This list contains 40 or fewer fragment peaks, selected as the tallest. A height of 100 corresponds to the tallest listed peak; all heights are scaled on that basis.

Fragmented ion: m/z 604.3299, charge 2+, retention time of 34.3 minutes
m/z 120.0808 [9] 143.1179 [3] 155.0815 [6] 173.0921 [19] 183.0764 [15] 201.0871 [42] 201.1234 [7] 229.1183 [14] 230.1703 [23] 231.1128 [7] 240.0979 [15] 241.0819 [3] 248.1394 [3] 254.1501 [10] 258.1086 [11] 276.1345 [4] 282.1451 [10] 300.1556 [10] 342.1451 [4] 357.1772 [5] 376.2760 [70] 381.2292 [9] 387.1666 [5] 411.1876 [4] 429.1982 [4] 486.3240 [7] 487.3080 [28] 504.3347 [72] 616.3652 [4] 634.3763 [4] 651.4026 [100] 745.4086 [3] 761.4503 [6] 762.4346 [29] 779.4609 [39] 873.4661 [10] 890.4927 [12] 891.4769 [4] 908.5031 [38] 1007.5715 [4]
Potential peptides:
1. EAVEQFQK[TMT6plex]	almost certain, 99%
Elemental formula: C51[13C]4H87N12[15N]O17; Calculated mass: 1206.6447 Da; Mass error: +0.4 ppm; Matched intensity: 90%; Backbone bonds with an ion: 6 of 7; Protein match: Apolipoprotein A-IV (Apoa4, P06728); Residues: 44-51; Organism: Mus musculus; Order taken from the database: E1-A2
Peak identities: y1 = 376.2760; y2 = 504.3347; y3 = 651.4026; y4 = 779.4609; y5 = 908.5031; y6 = 1007.5715; b2 = 201.0871; b3 = 300.1556; b4 = 429.1982; y2-18 = 486.3240; y2-17 = 487.3080; y3-17 = 634.3763; y4-18 = 761.4503; y4-17 = 762.4346; y5-18 = 890.4927; y5-17 = 891.4769; b2-18 = 183.0764; b3-18 = 282.1451; b4-18 = 411.1876; a2 = 173.0921; int. VE-28 = 201.1234; int. VE = 229.1183; int. EQ-18 = 240.0979; int. QF-28 = 248.1394; int. EQ = 258.1086; int. QF = 276.1345; int. VEQ = 357.1772; imm F = 120.0808; cleaved tag = 230.1703

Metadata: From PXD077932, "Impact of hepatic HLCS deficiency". The sample comes from Mus musculus. Experimental condition: run type: fraction series; material: liver; genotype: Hlcs floxed; time: 24 h fasted; tmt mix: eGFP-injected control and iCre-injected Hlcs liver knockout; fraction: 6. Enzyme: trypsin. Fragmentation by HCD; spectra measured on Orbitrap Fusion Lumos.